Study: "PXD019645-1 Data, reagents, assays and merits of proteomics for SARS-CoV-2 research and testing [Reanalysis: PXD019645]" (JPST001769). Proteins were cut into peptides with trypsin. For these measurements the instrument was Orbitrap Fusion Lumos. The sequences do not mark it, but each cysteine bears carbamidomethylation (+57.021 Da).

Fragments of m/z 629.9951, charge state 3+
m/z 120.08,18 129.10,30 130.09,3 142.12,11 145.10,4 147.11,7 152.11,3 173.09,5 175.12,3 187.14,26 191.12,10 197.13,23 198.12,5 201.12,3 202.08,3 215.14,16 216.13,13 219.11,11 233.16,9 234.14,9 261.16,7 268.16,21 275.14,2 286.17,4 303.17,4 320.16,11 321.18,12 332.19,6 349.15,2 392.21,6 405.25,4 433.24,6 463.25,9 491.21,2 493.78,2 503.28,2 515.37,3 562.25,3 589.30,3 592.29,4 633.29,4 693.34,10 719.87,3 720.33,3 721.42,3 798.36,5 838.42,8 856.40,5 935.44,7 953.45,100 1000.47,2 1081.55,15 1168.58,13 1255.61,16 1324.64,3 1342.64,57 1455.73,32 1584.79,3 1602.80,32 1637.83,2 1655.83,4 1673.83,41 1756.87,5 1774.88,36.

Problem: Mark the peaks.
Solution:
  147.11 y1+
  234.14 y2+
  321.18 y3+
  392.21 y4+
  463.25 y5+
  592.29 y6+
  693.34 y7+
  856.40 y8+
  953.45 y9+
  1081.55 y10+
  1168.58 y11+
  1255.61 y12+
  1342.64 y13+
  1455.73 y14+
  1602.80 y15+
  1673.83 y16+
  1774.88 y17+
  215.14 b2+
  286.17 b3+
  433.24 b4+
  129.10 y1-H2O+
  130.09 y1-NH3+
  216.13 y2-H2O+
  303.17 y3-H2O+
  935.44 y9-H2O+
  1324.64 y13-H2O+
  1584.79 y15-H2O+
  1655.83 y16-H2O+
  1756.87 y17-H2O+
  197.13 b2-H2O+
  268.16 b3-H2O+
  187.14 a2+
  405.25 a4+
  145.10 internal-TA-CO
  173.09 internal-TA
  191.12 internal-AF-CO
  201.12 internal-LS
  219.11 internal-AF
  233.16 internal-FL-CO
  261.16 internal-FL
  320.16 internal-TAF
  332.19 internal-AFL
  491.21 internal-PYTE
  562.25 internal-PYTEA
  633.29 internal-PYTEAA
  120.08 imm. F

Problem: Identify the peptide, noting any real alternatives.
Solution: ITAFLSSSKPYTEAASSK
Reliability: secure

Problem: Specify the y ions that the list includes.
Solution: y1, y2, y3, y4, y5, y6, y7, y8, y9, y10, y11, y12, y13, y14, y15, y16 and y17.

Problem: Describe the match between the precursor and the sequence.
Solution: The computed m/z is 629.9948; the error is therefore +0.5 ppm.

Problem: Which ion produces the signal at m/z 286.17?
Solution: That peak, m/z 286.17, is b3+: the first 3 residues (ITA), charge 1+.

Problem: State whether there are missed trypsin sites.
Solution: No.